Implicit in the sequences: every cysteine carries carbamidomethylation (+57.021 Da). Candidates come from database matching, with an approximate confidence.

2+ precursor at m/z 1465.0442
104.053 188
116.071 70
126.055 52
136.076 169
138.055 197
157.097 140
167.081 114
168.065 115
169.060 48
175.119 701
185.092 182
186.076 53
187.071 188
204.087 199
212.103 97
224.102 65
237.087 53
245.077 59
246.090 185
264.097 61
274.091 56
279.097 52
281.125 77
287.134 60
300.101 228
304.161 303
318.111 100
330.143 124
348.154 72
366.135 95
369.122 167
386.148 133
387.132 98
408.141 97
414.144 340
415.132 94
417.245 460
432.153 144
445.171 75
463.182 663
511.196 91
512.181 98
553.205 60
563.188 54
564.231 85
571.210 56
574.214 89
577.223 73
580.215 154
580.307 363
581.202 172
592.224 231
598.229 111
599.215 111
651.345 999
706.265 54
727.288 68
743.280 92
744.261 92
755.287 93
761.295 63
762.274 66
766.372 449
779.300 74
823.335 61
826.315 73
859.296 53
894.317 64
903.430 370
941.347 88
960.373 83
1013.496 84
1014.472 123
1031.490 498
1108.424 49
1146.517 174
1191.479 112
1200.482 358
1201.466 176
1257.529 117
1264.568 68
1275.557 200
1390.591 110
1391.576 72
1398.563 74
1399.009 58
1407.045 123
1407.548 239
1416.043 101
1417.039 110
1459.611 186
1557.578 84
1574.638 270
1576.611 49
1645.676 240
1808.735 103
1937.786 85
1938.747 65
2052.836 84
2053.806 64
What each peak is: 175.12 y1 +R; 304.16 y2 +E; 417.25 y3 +L; 580.31 y4 +Y; 651.35 y5 +A; 766.37 y6 +D; 903.43 y7 +H; 1031.49 y8 +Q; 1146.52 y9 +D; 1275.56 y10 +E; 1390.59 y11 +D; 1557.58 y12 +S[+79.9663]; 187.07 b2 +EG; 318.11 b3 +M; 432.15 b4 +N; 779.30 b7 +PSY; 287.13 y2-NH3; 1014.47 y8-NH3; 1459.61 y12-H3PO4; 1574.64 y13-H3PO4; 1645.68 y14-H3PO4; 823.34 y14-H3PO4²⁺; 1808.74 y15-H3PO4; 1937.79 y16-H3PO4; 1200.48 y20-H3PO4²⁺; 169.06 b2-H2O; 300.10 b3-H2O; 414.14 b4-H2O; 415.13 b4-NH3; 511.20 b5-H2O; 512.18 b5-NH3; 598.23 b6-H2O; 599.22 b6-NH3; 761.30 b7-H2O; 762.27 b7-NH3; 1416.04 precursor-H3PO4²⁺; 157.10 internal PS-CO; 167.08 internal PS-H2O; 185.09 internal PS; 212.10 internal NP; 245.08 internal DE; 246.09 internal MN; 279.10 internal YD; 330.14 internal PSY-H2O; 348.15 internal PSY; 408.14 internal YDE; 463.18 internal PSYD; 592.22 internal PSYDE; 755.29 internal PSYDEY; 104.05 M immonium; 136.08 Y immonium
Possible sequences:
1) EGMNPSYDEYADS[+79.9663]DEDQHDAYLER (99%)
PTMs: phosphorylation on S13; Monoisotopic mass: 2928.0706 Da; Explained intensity: 70%; Cleavages seen: 16 of 23; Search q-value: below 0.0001; Protein match: FACT complex subunit SSRP1 (SSRP1, Q08945); Position in protein: 432-455

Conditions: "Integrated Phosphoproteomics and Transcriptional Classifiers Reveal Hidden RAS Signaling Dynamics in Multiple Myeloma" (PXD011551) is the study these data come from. The sample derives from Homo sapiens. The sample: health: multiple myeloma; strain: AMO-1; extract: phosphopeptide enrichment (Fe3+-IMAC). Cleavage enzyme: trypsin. Fragmentation by HCD; spectra measured on Q Exactive Plus.